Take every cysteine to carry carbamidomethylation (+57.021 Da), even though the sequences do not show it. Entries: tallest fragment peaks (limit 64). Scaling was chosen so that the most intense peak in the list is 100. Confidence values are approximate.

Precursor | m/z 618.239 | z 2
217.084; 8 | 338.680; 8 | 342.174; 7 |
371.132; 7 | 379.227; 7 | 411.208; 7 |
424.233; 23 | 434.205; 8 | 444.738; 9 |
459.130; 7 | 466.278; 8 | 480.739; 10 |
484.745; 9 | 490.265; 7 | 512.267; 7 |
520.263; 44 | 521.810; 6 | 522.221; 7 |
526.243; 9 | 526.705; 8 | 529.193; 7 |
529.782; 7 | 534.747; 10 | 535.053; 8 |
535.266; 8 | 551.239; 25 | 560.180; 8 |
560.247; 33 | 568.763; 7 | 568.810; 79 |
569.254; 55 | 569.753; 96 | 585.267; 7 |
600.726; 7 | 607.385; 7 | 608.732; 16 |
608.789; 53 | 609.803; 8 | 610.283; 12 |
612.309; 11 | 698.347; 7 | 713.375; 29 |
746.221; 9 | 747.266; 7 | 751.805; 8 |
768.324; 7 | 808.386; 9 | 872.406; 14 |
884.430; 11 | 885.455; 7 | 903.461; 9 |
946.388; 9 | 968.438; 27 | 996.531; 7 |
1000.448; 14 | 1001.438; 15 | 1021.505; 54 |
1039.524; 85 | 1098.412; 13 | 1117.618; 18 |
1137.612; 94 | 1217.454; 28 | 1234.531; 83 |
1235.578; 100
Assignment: HSSSVSLS(+79.97)S(+79.97)GK
ID confidence: less likely
Other possibilities: HS(+79.97)SS(+79.97)VSLSSGK - less likely; HS(+79.97)SSVSLSS(+79.97)GK - less likely; HS(+79.97)S(+79.97)SVSLSSGK - less likely
Positional isomers that this scan does not fully resolve.
Peaks accounted for, assuming the first: 371.132 [y(3)]; 1098.412 [y(10)]; 585.267 [b(6)]; 698.347 [b(7)]; 1000.448 [y(10)-H3PO4]; 569.254 [parent-H3PO4^2]

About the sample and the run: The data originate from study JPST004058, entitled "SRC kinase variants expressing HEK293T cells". The sample was obtained from Homo sapiens. Digestion was done with trypsin.